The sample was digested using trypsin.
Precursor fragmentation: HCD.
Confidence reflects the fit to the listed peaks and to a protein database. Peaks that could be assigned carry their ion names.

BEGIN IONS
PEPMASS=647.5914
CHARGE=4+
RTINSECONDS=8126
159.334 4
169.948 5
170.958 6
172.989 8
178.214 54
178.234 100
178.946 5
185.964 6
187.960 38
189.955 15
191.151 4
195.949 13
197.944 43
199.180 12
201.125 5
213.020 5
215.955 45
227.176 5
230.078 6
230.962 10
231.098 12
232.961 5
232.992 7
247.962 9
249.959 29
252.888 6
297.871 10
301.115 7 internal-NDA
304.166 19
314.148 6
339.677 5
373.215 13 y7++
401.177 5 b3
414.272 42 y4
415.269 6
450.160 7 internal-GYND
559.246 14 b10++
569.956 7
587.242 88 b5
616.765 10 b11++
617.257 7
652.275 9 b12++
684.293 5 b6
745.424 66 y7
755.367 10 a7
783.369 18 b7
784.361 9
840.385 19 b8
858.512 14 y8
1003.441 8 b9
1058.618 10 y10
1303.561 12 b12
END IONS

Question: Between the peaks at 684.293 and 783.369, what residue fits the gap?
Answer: The observed gap, 99.076, agrees with the residue mass of valine (V), 99.068.

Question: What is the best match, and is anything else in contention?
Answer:
* REDGEPVGYNDALITVLPSFPGIK - confident

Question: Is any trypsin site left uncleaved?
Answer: 1, located after R1.